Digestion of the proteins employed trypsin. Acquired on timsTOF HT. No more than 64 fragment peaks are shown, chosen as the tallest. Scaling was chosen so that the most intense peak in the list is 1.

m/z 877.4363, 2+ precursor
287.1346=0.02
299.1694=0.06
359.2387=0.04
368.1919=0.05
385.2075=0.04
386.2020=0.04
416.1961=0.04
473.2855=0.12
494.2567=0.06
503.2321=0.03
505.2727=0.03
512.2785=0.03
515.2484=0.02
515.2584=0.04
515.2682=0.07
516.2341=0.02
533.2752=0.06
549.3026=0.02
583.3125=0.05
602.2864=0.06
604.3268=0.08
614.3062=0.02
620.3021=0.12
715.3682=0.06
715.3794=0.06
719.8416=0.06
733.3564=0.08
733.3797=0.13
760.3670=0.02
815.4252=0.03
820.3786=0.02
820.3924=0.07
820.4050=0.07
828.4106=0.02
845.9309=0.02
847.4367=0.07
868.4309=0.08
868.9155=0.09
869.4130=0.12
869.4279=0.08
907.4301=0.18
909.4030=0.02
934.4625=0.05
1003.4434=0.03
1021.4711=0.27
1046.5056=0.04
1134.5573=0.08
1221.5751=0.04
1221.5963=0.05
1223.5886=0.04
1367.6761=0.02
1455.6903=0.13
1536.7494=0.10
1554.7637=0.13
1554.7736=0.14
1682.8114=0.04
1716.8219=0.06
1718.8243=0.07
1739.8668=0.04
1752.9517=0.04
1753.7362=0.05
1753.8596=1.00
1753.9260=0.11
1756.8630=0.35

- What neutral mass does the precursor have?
  With 1.00728 as the proton mass, (m/z − 1.00728) × 2 = 1752.858 Da.

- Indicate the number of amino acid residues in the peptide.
  16 residues.

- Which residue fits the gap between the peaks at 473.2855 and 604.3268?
  They sit 131.0413 apart, and that matches methionine (M) (residue mass 131.0405).

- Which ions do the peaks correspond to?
  359.2387 y3, 473.2855 y4, 604.3268 y5, 733.3564 y6, 820.3924 y7, 907.4301 y8, 1021.4711 y9, 1134.5573 y10, 1221.5963 y11, 1455.6903 y13, 1554.7637 y14, 1682.8114 y15, 299.1694 b3, 386.2020 b4, 533.2752 b5, 620.3021 b6, 733.3797 b7, 847.4367 b8, 934.4625 b9, 715.3682 y6-H2O, 1003.4434 y9-H2O, 719.8416 y13-NH3++, 1536.7494 y14-H2O, 368.1919 b4-H2O, 515.2584 b5-H2O, 602.2864 b6-H2O, 715.3794 b7-H2O, 505.2727 a5, 868.4309 p-H2O++, 868.9155 p-NH3++, 1753.8596 p, 869.4130 p-NH3++ 13C

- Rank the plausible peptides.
  AQVSFSLNSSEMNAIR, 0.99

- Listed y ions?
  y3, y4, y5, y6, y7, y8, y9, y10, y11, y13, y14 and y15.

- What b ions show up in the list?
  b3, b4, b5, b6, b7, b8 and b9.

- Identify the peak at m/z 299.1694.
  The annotation at m/z 299.1694 is b3, which stands for the first 3 residues (AQV), charge 1+.